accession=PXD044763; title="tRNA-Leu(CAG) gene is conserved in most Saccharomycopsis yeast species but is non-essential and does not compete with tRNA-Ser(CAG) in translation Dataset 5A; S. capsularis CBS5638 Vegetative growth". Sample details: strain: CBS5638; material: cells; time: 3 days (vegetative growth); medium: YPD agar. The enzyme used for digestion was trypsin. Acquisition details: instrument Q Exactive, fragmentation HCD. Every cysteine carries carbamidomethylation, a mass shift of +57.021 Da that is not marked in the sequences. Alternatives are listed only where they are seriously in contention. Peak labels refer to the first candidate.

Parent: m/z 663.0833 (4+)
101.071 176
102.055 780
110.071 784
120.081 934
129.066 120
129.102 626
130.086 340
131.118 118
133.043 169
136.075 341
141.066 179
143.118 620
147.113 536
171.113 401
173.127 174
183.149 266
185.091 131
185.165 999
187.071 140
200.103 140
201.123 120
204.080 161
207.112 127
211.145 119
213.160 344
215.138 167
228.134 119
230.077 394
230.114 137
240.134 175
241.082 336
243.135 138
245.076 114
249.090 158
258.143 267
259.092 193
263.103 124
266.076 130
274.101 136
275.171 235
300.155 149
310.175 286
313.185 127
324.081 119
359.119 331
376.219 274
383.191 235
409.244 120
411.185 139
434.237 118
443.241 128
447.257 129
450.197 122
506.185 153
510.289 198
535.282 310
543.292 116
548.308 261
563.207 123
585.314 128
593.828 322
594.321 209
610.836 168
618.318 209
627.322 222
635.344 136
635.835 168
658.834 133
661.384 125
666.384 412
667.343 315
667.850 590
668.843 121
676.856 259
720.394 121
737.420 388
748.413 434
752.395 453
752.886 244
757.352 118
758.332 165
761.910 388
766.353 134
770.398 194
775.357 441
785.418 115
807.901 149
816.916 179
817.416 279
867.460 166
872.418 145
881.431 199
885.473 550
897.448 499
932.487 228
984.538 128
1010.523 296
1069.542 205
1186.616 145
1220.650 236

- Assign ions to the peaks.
  - 101.071: imm. Q
- 102.055: imm. E
- 110.071: imm. H
- 120.081: imm. F
- 129.102: y1-H2O
- 130.086: y1-NH3
- 147.113: y1
- 185.165: a2
- 213.160: b2
- 258.143: y2-NH3
- 275.171: y2
- 300.155: int GIE
- 310.175: b3-NH3
- 359.119: int NDE
- 376.219: y3
- 434.237: y8-H2O^2
- 443.241: y8^2
- 447.257: y4
- 506.185: int NDEF
- 543.292: y10^2
- 548.308: y5
- 585.314: y11-NH3^2
- 593.828: y11^2
- 635.344: y12-CH4SO^2
- 658.834: precursor-NH3^4
- 661.384: y6
- 667.343: y12^2
- 720.394: y14-CH4SO^2
- 748.413: y7
- 752.395: y14^2
- 757.352: b7-H2O
- 758.332: b7-NH3
- 775.357: b7
- 807.901: y15-H2O^2
- 816.916: y15^2
- 817.416: y15^2 iso1
- 867.460: y8-H2O
- 872.418: y16-H2O^2
- 881.431: y16^2
- 885.473: y8
- 984.538: y9

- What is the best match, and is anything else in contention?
  VINDEFGIEEGLM(+15.99)TTVHSITATQK (prob. 0.99)

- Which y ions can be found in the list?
  y1, y2, y3, y4, y5, y6, y7, y8, y9, y10, y11, y12, y14, y15 and y16.

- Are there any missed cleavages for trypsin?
  Zero missed sites.